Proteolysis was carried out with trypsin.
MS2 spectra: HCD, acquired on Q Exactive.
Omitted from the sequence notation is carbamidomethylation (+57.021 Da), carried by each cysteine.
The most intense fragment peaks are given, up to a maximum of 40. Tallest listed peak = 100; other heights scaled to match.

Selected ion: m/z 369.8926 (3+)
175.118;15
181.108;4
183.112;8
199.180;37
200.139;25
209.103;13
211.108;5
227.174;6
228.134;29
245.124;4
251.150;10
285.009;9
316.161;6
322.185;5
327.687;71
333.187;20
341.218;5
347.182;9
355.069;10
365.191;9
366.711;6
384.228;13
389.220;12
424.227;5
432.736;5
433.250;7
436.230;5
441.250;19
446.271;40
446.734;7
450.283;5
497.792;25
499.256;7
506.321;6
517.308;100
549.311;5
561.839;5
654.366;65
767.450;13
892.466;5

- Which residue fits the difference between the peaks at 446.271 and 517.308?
  That is a gap of 71.037, so it matches alanine (A) (residue mass 71.037).

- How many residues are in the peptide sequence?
  Residue count: 10.

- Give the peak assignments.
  [(175.118, "y1+"), (333.187, "y3+"), (446.271, "y4+"), (517.308, "y5+"), (654.366, "y6+"), (327.687, "y6++"), (767.450, "y7+"), (384.228, "y7++"), (441.250, "y8++"), (497.792, "y9++"), (227.174, "b2+"), (341.218, "b3+"), (245.124, "y2-NH3+"), (316.161, "y3-NH3+"), (432.736, "y8-NH3++"), (199.180, "a2+"), (181.108, "internal HA-CO"), (200.139, "internal LN-CO"), (209.103, "internal HA"), (228.134, "internal LN"), (251.150, "internal LH"), (322.185, "internal LHA"), (365.191, "internal NLH"), (436.230, "internal NLHA")]

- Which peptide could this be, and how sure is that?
  LLNLHAIASR, 0.99

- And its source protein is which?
  Ferritin (LOC104245688, A0A1U7Y688, Nicotiana sylvestris), residues 187 to 196.